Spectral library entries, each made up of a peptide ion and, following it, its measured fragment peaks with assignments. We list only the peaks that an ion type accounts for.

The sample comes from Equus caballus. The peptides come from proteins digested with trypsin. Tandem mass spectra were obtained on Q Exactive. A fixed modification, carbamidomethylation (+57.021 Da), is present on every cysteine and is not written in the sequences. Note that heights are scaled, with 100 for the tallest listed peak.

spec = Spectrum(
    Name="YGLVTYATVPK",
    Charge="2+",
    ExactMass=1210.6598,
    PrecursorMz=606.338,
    mass_to_charge=[136.076, 244.166, 221.092, 147.113, 334.176, 265.118, 185.165, 779.429, 226.155, 193.097, 237.123, 318.145, 336.155, 130.086, 143.118, 201.124, 437.201, 343.234, 171.113, 515.318, 173.129, 678.380, 878.496, 213.160, 435.224, 444.281, 183.113, 197.129],
    height=[100, 70, 62, 23, 19, 16, 15, 15, 13, 13, 13, 13, 12, 11, 10, 9, 9, 8, 7, 7, 5, 5, 5, 5, 5, 5, 4, 4],
    label=["immonium Y", "y2", "b2", "y1", "b3", "internal-TY", "internal-LV-CO", "y7", "y2-H2O", "a2", "internal-TY-CO", "internal-TYA-H2O", "internal-TYA", "y1-NH3", "internal-GL-CO", "internal-VT", "internal-TYAT", "y3", "internal-GL", "y5", "internal-VT-CO", "y6", "y8", "internal-LV", "internal-VTYA", "y4", "internal-VT-H2O", "internal-VP"]
)
Estimated probability: 0.99

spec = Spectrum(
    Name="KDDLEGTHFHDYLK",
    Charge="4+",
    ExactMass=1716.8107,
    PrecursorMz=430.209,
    mass_to_charge=[136.076, 147.113, 130.086, 359.156, 260.197, 342.129, 244.129, 226.118, 472.240, 423.261, 822.414, 227.103, 400.163, 341.146, 537.220],
    height=[100, 98, 82, 52, 50, 40, 30, 25, 21, 20, 18, 17, 17, 16, 16],
    label=["immonium Y", "y1", "y1-NH3", "b3", "y2", "b3-NH3", "b2", "b2-H2O", "b4", "y3", "y6", "b2-NH3", "internal-FHD", "b3-H2O", "internal-HFHD"]
)
Estimated probability: 0.99

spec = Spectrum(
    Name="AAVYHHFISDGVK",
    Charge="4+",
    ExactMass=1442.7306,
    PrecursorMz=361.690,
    mass_to_charge=[147.113, 130.087, 143.118, 136.076, 303.203, 301.130, 505.262, 260.088, 275.125, 285.135, 438.188, 143.082, 418.230, 679.331, 273.135, 203.066, 257.140, 171.113, 246.181, 902.476, 400.196, 651.336, 542.272, 487.252, 618.345, 765.414, 537.258, 331.161, 585.257, 247.130, 242.150, 884.460, 471.235, 173.056, 514.278, 157.097],
    height=[100, 93, 88, 60, 51, 47, 32, 31, 28, 25, 24, 23, 20, 18, 17, 16, 15, 15, 14, 13, 11, 10, 10, 9, 9, 9, 8, 8, 8, 8, 6, 5, 5, 5, 5, 5],
    label=["y1", "y1-NH3", "internal-AV-CO", "immonium Y", "y3", "internal-YH", "y5", "internal-SDG", "internal-HH", "internal-HF", "internal-YHH", "b2", "y4", "b6", "internal-YH-CO", "internal-SD", "internal-HF-CO", "internal-AV", "y2", "y8", "b11^3+", "y11^2+", "b5", "y5-H2O", "y6", "y7", "internal-VYHH", "b6-H2O^2+", "internal-YHHF", "internal-HH-CO", "b3", "y8-H2O", "internal-AVYH", "internal-DG", "a5", "internal-GV"]
)
Estimated probability: 0.99

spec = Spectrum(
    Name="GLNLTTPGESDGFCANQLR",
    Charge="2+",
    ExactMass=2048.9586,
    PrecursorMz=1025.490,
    mass_to_charge=[1450.639, 285.156, 965.462, 143.118, 171.113, 175.119, 200.139, 228.134, 1167.517, 1353.580, 582.324, 1652.724, 1551.676, 1080.497, 486.183, 284.125],
    height=[100, 62, 56, 55, 36, 27, 23, 21, 20, 20, 17, 15, 14, 11, 11, 8],
    label=["y13", "b3", "y8", "a2", "b2", "y1", "internal-LN-CO", "internal-LN", "y10", "y12", "b6-H2O", "y15", "y14", "y9", "internal-PGESD", "internal-PGE"]
)
Estimated probability: 0.99